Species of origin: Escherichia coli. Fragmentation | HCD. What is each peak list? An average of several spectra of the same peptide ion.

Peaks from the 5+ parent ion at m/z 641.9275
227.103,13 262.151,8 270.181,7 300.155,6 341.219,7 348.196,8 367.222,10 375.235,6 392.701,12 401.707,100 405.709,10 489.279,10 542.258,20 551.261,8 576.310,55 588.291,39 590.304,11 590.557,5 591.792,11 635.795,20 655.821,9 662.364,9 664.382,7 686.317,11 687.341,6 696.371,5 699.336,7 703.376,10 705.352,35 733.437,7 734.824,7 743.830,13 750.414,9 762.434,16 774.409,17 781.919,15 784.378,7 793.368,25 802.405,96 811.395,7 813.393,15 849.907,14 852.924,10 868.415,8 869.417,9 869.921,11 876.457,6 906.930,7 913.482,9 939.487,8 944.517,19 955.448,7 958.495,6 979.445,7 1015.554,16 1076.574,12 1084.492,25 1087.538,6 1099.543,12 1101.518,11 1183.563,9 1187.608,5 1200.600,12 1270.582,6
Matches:
* QTLVRN[Deamidated]N[Deamidated]GSEVQSLDPHKIEGVPESNISR, probability 90%
Modified residues: deamidation on N6 and deamidation on N7
Elemental formula: C134H221N41O50
Monoisotopic mass: 3204.6011 Da
Matched intensity: 58%
Backbone bonds with an ion: 10 of 28
Residues the ladder does not order: Q1-E10, V11-D15, P16-I19, G21-V22, S28-R29
Assigned peaks: 227.103 (internal-PE); 262.151 (y2+); 300.155 (internal-IEG); 348.196 (b6-H2O++); 375.235 (y3+); 392.701 (y7-H2O++); 401.707 (y7++); 405.709 (b7-H2O++); 489.279 (y4+); 542.258 (b10-H2O++); 551.261 (b10++); 576.310 (y5+); 591.792 (b11-H2O++); 655.821 (b12-H2O++); 662.364 (internal-PHKIEG); 687.341 (y6-H2O+); 696.371 (b6-NH3+); 699.336 (b13-H2O++); 705.352 (y6+); 781.919 (y14++); 802.405 (y7+); 811.395 (b7-NH3+); 813.393 (b15-H2O++); 868.415 (b8-NH3+); 955.448 (b9-NH3+); 958.495 (y9+); 1084.492 (b10-NH3+); 1087.538 (y10+); 1101.518 (b10+); 1183.563 (b11-NH3+)